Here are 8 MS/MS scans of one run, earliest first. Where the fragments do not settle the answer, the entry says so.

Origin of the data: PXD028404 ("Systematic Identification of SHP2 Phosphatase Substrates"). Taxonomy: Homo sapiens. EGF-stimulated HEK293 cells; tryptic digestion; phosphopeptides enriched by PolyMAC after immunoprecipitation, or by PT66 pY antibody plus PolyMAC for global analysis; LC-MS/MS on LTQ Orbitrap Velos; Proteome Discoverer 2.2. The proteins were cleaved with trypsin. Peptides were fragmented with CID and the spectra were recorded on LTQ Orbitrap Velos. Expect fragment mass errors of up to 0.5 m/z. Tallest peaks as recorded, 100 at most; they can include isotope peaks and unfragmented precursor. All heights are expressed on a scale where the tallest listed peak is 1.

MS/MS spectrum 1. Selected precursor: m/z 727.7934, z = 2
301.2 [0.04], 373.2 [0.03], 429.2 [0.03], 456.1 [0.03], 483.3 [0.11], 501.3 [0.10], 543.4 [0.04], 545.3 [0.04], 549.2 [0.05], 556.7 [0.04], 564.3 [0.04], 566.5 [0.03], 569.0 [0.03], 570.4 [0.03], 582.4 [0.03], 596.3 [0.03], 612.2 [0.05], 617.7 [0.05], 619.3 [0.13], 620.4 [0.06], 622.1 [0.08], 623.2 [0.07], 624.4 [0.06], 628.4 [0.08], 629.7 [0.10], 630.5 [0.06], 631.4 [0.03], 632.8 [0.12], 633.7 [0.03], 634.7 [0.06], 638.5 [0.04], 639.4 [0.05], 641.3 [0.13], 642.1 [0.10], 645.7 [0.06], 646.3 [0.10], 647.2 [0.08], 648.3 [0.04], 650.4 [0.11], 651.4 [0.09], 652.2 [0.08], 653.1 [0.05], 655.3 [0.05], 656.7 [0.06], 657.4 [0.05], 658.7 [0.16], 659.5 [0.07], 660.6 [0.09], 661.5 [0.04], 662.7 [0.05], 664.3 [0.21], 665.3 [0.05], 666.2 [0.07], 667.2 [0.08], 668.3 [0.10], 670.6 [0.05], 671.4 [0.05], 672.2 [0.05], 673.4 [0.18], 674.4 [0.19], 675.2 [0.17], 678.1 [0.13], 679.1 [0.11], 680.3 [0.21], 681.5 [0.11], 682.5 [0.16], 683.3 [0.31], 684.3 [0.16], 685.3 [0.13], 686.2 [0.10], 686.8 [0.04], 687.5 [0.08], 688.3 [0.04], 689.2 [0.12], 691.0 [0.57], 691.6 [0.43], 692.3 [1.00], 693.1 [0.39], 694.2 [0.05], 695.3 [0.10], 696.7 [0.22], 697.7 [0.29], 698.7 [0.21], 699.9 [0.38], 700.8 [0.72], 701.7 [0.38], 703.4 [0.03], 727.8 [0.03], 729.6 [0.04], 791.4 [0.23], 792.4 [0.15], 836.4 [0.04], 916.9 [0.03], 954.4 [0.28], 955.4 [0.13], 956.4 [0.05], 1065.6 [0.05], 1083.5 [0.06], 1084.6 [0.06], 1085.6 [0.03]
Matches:
#1 ADGGAEYATY[+79.9663]QTK (80%)
#2 ADGGAEYATYQT[+79.9663]K (15%)
The doubt is over which residue is modified.
Peak annotations (best match):
ion	m/z
y4	619.3
y6	791.4
y7	954.4
y8	1083.5
y12 2+	692.3
b4	301.2
b6	501.3
b7	664.3
b9	836.4
y5-NH3	703.4
b6-H2O	483.3
b7-H2O	646.3
y4 13C	620.4
b7 13C	665.3
y6 13C	792.4
y7 13C	955.4

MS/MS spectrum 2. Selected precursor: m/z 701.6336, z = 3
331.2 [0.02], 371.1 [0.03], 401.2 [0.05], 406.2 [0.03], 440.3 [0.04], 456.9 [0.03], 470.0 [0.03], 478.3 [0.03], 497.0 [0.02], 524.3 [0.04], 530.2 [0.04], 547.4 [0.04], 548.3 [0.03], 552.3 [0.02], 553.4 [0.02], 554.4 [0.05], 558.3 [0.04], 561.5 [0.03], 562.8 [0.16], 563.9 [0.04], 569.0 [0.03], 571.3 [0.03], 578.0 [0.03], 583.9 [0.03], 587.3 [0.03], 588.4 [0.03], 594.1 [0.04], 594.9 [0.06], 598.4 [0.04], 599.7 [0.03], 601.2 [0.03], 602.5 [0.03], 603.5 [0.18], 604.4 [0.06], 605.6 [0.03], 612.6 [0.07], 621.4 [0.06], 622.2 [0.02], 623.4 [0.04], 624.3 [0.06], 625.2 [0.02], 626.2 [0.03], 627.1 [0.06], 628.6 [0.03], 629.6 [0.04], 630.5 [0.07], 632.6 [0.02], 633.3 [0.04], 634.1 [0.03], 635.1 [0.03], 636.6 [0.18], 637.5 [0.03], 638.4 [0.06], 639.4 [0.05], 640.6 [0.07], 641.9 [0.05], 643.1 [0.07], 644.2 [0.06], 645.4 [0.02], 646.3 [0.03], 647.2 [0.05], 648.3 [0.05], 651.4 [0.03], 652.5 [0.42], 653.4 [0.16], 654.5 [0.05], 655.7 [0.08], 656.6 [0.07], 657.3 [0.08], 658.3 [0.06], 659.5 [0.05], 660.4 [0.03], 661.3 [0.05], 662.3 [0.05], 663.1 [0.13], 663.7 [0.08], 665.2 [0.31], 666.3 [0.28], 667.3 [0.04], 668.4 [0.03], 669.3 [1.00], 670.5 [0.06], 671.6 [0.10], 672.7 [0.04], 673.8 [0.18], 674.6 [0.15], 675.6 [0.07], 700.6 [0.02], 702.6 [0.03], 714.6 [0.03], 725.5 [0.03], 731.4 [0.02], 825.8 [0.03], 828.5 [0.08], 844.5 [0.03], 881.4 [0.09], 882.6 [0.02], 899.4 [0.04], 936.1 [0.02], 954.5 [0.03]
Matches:
#1 TPASTPVSGT[+79.9663]PQAS[+79.9663]PM[+15.9949]IER (40%)
#2 T[+79.9663]PASTPVSGTPQAS[+79.9663]PM[+15.9949]IER (25%)
#3 TPASTPVS[+79.9663]GTPQAS[+79.9663]PM[+15.9949]IER (15%)
#4 TPAST[+79.9663]PVSGTPQAS[+79.9663]PM[+15.9949]IER (5%)
#5 anything else (15%)
The doubt is over which residue is modified.
Peak annotations (best match):
ion	m/z
y5	661.3
y6	828.5
y7	899.4
y9 2+	562.8
b10-H3PO4 or y7-H2O	881.4
prec-H3PO4 3+	669.3

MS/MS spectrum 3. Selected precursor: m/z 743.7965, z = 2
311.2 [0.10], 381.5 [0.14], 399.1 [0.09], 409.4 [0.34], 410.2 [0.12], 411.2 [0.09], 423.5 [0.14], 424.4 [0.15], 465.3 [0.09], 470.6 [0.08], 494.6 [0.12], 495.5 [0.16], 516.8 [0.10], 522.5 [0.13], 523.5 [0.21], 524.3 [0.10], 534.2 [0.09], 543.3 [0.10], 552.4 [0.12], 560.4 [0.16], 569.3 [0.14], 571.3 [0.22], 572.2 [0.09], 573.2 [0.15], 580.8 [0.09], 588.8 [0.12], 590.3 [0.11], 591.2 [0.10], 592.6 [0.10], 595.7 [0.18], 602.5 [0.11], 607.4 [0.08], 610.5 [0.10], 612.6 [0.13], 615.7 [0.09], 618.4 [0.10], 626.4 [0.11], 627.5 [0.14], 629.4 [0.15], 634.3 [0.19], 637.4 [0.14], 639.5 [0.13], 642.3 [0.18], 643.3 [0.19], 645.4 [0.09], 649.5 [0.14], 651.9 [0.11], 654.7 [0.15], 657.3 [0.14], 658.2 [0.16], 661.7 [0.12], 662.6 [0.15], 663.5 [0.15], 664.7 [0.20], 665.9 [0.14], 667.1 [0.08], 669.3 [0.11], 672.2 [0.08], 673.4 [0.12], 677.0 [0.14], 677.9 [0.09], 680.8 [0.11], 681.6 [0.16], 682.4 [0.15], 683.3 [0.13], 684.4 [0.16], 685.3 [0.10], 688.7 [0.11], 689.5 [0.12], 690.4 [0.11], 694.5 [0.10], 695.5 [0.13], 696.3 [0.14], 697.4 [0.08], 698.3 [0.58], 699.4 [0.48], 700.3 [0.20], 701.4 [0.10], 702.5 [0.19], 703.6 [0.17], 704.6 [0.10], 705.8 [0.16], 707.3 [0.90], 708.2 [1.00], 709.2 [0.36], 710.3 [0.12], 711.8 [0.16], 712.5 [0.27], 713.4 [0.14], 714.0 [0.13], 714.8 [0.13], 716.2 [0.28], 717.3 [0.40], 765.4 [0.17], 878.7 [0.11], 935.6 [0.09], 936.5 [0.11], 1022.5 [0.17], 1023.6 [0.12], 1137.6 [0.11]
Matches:
#1 YGEDSGLM[+15.9949]Y[+79.9663]DLK (90%)
Bond coverage: 5 of 11
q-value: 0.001
Peak annotations:
ion	m/z
y4	618.4
y5	765.4
y8	1022.5
y9	1137.6
b4	465.3
b5	552.4
b5-H2O	534.2
y8 13C	1023.6

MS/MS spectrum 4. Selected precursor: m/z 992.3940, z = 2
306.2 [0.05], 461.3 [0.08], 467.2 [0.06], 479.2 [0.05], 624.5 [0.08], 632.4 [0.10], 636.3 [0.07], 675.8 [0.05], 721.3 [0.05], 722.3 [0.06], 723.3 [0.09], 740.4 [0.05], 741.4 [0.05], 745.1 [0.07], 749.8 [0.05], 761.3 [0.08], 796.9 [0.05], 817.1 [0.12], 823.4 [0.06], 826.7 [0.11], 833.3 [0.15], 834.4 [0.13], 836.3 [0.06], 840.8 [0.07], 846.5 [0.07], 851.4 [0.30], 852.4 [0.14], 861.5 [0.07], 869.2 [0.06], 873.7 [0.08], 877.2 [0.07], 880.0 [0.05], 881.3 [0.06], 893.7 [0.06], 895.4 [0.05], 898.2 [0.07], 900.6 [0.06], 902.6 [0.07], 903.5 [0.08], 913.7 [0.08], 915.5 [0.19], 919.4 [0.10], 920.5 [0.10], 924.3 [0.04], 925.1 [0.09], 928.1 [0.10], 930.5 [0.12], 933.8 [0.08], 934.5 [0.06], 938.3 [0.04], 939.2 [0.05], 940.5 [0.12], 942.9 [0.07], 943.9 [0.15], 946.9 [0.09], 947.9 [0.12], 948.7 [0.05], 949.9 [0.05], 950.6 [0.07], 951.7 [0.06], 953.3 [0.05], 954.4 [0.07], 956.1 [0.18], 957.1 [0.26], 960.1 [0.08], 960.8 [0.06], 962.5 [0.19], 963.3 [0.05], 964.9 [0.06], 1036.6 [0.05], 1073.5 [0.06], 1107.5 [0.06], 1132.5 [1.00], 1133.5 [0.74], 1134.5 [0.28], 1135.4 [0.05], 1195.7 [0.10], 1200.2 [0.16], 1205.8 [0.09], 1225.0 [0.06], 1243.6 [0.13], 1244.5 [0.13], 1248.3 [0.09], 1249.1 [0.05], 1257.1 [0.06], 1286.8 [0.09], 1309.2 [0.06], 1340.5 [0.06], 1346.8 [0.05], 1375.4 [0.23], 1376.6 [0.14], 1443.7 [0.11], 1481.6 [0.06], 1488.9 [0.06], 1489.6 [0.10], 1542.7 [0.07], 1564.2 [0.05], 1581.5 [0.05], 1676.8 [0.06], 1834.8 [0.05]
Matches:
#1 TDDYLDQPC[+58.0055]Y[+79.9663]ETINR (90%)
Peak annotations:
ion	m/z
y5	632.4
y8	1133.5
y11	1489.6
b6	723.3
b7	851.4
b11	1481.6
y9-NH3	1244.5
b7-H2O	833.3
b8-H2O	930.5
a4	467.2
a7	823.4
b7 13C	852.4
y8 13C	1134.5

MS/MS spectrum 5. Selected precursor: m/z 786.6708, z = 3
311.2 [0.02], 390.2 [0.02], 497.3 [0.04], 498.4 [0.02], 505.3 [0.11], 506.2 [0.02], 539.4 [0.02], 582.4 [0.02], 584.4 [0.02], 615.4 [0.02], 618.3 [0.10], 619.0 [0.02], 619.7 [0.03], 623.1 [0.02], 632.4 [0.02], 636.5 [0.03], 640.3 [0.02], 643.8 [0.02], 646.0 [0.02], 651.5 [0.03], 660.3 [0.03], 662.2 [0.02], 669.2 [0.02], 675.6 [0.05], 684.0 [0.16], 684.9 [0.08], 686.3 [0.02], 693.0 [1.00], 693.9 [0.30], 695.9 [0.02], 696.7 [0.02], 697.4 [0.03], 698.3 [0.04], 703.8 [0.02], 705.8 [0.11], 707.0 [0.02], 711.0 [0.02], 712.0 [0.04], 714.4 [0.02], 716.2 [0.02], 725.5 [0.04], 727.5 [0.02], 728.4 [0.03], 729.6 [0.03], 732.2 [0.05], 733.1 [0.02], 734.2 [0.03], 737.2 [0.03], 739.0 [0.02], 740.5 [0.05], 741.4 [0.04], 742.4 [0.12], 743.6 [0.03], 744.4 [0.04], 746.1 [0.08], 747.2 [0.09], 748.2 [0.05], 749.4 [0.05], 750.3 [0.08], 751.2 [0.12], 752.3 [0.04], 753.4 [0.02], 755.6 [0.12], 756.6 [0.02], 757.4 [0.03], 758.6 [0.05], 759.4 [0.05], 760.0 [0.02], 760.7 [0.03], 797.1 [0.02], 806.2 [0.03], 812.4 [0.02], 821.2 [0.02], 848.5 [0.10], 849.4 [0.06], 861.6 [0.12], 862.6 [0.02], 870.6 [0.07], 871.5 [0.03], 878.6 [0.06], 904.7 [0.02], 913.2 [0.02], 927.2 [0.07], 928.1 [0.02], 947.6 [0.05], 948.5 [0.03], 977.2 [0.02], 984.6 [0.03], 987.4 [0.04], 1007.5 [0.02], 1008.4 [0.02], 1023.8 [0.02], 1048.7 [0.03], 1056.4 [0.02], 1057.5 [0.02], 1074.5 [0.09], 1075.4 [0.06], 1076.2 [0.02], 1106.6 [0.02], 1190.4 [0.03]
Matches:
#1 VHSPSGALEEC[+58.0055]Y[+79.9663]VTEIDQDK (90%)
Peak annotations:
ion	m/z
y4	505.3
y5	618.3
y6	747.2
y7	848.5
y8	947.6
y9	1190.4
b8	749.4
b9	878.6
b10	1007.5
b13 2+	755.6
y4 13C	506.2
y6 13C	748.2
y7 13C	849.4
y8 13C	948.5
b10 13C	1008.4

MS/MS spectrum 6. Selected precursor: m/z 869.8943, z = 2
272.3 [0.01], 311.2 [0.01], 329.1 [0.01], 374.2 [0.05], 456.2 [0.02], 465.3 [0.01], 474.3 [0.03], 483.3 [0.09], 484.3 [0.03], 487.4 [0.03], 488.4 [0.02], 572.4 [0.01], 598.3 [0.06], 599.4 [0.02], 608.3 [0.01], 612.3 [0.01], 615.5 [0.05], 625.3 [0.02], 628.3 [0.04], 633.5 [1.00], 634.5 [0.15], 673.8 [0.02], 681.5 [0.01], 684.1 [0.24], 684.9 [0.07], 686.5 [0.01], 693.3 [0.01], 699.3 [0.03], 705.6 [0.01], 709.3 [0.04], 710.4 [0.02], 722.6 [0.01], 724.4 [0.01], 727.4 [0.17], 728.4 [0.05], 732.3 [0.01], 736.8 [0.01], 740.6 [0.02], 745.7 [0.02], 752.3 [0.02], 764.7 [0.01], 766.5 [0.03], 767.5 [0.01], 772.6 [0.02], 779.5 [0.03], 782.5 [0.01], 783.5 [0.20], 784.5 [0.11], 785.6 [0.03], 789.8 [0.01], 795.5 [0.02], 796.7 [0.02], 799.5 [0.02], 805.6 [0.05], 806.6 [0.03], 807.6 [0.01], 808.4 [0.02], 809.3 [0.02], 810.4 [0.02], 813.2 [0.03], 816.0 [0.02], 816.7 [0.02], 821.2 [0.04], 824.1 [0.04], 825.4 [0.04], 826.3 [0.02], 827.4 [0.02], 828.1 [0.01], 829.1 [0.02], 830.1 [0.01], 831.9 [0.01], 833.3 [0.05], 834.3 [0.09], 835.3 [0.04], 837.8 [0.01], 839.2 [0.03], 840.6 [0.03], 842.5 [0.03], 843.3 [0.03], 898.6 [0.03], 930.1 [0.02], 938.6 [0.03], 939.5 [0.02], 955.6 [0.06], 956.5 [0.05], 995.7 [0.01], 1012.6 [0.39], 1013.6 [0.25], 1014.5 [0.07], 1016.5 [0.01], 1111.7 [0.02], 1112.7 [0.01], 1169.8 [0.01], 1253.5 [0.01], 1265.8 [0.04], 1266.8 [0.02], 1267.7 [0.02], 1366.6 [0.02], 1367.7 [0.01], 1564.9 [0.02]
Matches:
#1 [+42.0106]-SY[+79.9663]TPGVGGDPAQLAQR (98%)
Bond coverage: 12 of 15
Peak annotations:
ion	m/z
y3	374.2
y4	487.4
y5	615.5
y7	783.5
y8	898.6
y9	955.6
y10	1012.6
y11	1111.7
y13	1265.8
y13 2+	633.5
y14 2+	684.1
y15 2+	805.6
b3	474.3
b5	628.3
b6	727.4
b15	1564.9
y5-NH3	598.3
y9-NH3	938.6
b6-H2O	709.3
a6	699.3
y5-NH3 13C	599.4
b6 13C	728.4
y10 13C	1013.6
y11 13C	1112.7
y13 13C	1266.8

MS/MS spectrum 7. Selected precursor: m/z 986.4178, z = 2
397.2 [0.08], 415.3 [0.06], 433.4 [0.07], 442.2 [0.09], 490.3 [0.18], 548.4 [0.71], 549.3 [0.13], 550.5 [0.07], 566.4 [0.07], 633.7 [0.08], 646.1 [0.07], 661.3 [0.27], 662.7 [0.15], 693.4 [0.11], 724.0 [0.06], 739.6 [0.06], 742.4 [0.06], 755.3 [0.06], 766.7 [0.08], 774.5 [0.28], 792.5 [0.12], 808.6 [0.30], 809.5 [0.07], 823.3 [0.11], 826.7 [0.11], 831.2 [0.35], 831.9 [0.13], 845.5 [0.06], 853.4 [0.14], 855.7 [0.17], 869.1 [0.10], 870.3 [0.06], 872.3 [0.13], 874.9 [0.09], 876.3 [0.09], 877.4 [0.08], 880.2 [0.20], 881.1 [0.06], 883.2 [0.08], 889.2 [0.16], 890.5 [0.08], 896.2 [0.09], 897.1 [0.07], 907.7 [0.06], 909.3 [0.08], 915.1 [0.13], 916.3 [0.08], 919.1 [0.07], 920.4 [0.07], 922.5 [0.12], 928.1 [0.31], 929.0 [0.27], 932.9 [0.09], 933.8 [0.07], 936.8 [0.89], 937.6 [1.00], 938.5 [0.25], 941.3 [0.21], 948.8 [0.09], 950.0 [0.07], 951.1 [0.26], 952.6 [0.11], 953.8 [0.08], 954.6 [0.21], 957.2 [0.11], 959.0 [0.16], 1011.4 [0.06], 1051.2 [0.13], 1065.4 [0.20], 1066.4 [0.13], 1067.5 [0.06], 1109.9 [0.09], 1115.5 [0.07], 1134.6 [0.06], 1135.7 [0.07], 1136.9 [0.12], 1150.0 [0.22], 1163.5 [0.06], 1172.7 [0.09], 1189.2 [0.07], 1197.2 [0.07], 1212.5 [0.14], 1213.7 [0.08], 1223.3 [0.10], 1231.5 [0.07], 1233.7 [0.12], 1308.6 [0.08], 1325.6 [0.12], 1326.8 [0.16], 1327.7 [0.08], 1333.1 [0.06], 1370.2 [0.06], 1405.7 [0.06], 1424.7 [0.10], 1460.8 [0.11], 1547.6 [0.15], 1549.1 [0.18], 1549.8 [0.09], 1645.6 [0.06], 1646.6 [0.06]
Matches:
#1 DEESSLLGDC[+58.0055]VFADSNGR (90%)
Peak annotations:
ion	m/z
y4	433.4
b6	661.3
b7	774.5
b8	831.2
y4-H2O	415.3
y5 or b5	548.4
y13 or b13	1424.7

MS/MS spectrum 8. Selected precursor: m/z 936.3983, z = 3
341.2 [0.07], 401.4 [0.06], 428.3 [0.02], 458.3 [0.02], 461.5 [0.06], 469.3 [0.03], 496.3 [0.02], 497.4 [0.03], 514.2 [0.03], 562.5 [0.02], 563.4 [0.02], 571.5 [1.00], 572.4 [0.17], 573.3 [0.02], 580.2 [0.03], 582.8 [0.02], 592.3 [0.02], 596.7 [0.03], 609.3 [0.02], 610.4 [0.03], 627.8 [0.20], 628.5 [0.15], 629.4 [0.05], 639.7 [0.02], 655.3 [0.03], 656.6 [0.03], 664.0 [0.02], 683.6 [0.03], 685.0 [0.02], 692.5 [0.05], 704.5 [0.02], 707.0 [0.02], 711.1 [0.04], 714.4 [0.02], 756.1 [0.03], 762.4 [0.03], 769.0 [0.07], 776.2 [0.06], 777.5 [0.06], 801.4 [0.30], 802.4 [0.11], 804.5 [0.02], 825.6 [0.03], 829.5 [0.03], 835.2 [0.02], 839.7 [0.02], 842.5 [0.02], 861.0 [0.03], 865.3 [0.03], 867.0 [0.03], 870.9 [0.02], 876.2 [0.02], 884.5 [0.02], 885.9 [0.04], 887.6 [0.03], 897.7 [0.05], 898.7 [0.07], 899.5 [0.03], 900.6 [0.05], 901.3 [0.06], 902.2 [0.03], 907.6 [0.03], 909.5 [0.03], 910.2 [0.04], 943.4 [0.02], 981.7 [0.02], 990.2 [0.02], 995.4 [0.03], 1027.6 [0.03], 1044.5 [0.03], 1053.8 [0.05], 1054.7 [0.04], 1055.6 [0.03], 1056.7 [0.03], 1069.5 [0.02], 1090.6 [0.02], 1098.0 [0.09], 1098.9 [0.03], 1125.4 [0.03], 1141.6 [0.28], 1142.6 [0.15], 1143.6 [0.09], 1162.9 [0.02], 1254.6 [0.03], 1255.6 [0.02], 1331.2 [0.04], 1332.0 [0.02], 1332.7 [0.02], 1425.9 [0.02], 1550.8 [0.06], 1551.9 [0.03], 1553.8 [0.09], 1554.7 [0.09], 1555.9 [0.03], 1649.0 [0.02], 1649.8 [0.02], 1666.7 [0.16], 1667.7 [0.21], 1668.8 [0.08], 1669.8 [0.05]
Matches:
#1 GANDQGASGALS[+79.9663]SDLELPENPY[+79.9663]SQVK (55%)
#2 GANDQGASGALSS[+79.9663]DLELPENPY[+79.9663]SQVK (30%)
#3 anything else (15%)
The doubt is over which residue is modified.
Peak annotations (best match):
ion	m/z
y4	461.5
y5	704.5
y6	801.4
y8	1044.5
y9	1141.6
y9 2+	571.5
y10	1254.6
y10 2+	627.8
b10	829.5
b16	1553.8
b17	1666.7
y6 13C	802.4
y9 13C	1142.6
y10 13C	1255.6
b16 13C	1554.7
b17 13C	1667.7